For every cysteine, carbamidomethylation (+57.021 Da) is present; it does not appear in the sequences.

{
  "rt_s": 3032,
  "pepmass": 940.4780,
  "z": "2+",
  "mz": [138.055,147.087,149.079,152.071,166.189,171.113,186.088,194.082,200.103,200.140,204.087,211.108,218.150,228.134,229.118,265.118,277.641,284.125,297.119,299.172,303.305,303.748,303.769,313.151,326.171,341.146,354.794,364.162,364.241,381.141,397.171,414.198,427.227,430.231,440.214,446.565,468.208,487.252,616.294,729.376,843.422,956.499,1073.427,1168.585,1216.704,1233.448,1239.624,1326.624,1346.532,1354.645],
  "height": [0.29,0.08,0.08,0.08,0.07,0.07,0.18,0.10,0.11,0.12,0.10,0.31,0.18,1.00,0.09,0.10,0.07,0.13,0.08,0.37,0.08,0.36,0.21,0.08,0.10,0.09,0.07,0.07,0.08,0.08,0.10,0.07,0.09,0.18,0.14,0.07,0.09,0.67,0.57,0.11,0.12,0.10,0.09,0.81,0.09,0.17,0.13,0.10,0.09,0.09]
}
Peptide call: VQANLDAPDINIEGPDAK (confidence 0.99)
Calculated monoisotopic mass: 1878.9323 Da; Share of listed intensity explained: 66%; Bonds covered: 12 of 17; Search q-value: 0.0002; Protein: AHNAK nucleoprotein (AHNAK, A0A3Q2HJF2); Taxon: Equus caballus
Fragment annotation:
186.088: internal AN
200.103: internal QA
200.140: a2+
211.108: b2-NH3+
218.150: y2+
228.134: b2+
229.118: internal LD
284.125: internal DAP
299.172: b3+
326.171: internal PDI
341.146: internal GPDA
414.198: internal ANLD
427.227: internal QANL
430.231: y4+
440.214: internal PDIN
487.252: y5+
616.294: y6+
729.376: y7+
843.422: y8+
956.499: y9+
1168.585: y11+
1239.624: y12+
1354.645: y13+

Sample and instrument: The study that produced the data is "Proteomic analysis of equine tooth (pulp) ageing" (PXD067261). Source organism: Equus caballus. Experimental condition: material: dental pulp of cheek tooth; extract: guanidine hydrochloride extract. Proteins were digested with trypsin. The peptides were measured on Q Exactive HF.